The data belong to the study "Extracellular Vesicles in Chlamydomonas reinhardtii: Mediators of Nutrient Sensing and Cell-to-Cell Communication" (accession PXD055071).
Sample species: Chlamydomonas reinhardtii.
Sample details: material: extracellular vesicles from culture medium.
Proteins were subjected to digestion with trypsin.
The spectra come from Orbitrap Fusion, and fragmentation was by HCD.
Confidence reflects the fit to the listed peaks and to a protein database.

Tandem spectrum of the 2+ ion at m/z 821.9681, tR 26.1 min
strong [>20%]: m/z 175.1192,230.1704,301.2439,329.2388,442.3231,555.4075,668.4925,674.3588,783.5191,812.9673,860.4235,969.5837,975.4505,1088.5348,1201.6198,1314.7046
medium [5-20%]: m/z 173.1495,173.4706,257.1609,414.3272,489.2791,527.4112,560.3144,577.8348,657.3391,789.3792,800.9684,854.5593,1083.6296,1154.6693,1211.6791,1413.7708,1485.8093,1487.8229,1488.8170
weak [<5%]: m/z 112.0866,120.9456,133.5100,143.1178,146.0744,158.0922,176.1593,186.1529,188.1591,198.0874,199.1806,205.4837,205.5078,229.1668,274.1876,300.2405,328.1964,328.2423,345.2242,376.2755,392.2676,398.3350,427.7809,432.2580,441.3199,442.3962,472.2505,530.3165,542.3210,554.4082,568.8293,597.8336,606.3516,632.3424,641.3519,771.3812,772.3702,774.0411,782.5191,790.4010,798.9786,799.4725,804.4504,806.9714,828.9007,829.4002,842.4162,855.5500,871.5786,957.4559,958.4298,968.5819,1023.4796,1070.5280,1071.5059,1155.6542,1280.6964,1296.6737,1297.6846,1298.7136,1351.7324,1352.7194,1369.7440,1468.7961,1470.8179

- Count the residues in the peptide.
  The peptide has 14 residues.

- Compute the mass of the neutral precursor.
  Neutral mass: 1641.922 Da; formula: (m/z − 1.00728) × 2.

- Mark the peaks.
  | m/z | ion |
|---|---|
| 175.1192 | y1 +R |
| 274.1876 | y2 +V |
| 345.2242 | y3 +A |
| 432.2580 | y4 +S |
| 489.2791 | y5 +G |
| 560.3144 | y6 +A |
| 674.3588 | y7 +N |
| 789.3792 | y8 +D |
| 860.4235 | y9 +A |
| 975.4505 | y10 +D |
| 1088.5348 | y11 +L |
| 1201.6198 | y12 +I |
| 1314.7046 | y13 +L |
| 329.2388 | b1 +[TMT6plex]-V |
| 442.3231 | b2 +L |
| 555.4075 | b3 +I |
| 668.4925 | b4 +L |
| 783.5191 | b5 +D |
| 854.5593 | b6 +A |
| 969.5837 | b7 +D |
| 1083.6296 | b8 +N |
| 1154.6693 | b9 +A |
| 1211.6791 | b10 +G |
| 1298.7136 | b11 +S |
| 1369.7440 | b12 +A |
| 158.0922 | y1-NH3 |
| 257.1609 | y2-NH3 |
| 328.1964 | y3-NH3 |
| 472.2505 | y5-NH3 |
| 657.3391 | y7-NH3 |
| 771.3812 | y8-H2O |
| 842.4162 | y9-H2O |
| 958.4298 | y10-NH3 |
| 1070.5280 | y11-H2O |
| 1071.5059 | y11-NH3 |
| 1297.6846 | y13-NH3 |
| 1280.6964 | b11-H2O |
| 1351.7324 | b12-H2O |
| 1352.7194 | b12-NH3 |
| 301.2439 | a1 |
| 414.3272 | a2 |
| 527.4112 | a3 |
| 812.9673 | p-H2O++ |
| 112.0866 | immonium R-NH3 |
| 230.1704 | whole tag |

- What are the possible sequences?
  [TMT6plex]-VLILDADNAGSAVR [high, 99%]

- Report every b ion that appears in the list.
  b1, b2, b3, b4, b5, b6, b7, b8, b9, b10, b11 and b12.